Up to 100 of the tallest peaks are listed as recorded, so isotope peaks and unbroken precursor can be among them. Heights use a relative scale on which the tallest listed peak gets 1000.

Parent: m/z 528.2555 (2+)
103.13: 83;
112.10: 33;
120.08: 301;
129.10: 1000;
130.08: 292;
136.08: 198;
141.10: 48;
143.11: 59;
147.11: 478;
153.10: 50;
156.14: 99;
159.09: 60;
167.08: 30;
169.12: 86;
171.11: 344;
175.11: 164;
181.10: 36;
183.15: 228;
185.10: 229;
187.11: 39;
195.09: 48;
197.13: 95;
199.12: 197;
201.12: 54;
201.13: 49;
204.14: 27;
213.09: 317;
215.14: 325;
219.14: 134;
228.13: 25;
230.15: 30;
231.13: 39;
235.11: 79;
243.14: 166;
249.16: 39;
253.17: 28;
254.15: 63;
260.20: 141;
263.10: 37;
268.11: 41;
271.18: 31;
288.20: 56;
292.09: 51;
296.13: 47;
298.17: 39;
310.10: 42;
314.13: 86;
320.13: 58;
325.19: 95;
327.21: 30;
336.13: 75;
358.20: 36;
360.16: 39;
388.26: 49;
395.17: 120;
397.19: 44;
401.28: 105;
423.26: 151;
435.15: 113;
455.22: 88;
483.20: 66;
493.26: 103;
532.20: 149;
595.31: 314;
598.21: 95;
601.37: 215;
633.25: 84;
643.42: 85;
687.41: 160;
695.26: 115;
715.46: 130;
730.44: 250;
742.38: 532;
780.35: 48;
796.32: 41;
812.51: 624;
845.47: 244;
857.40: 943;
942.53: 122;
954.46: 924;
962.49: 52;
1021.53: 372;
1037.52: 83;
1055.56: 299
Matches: {"TPDFGDYIK": "99%"}
Mods: none; Measured neutral mass: 1054.496 Da; Order not fixed by the main ion series: G5-D6
Explained peaks:
120.08 F immonium
129.10 y1-H2O
136.08 Y immonium
147.11 y1
171.11 a2
181.10 b2-H2O
260.20 y2
296.13 b3-H2O
314.13 b3
360.16 internal PDF
423.26 y3
435.15 internal DFGD
532.20 internal PDFGD
595.31 y5
633.25 b6
742.38 y6
796.32 b7
857.40 y7
954.46 y8

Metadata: The protease here was trypsin.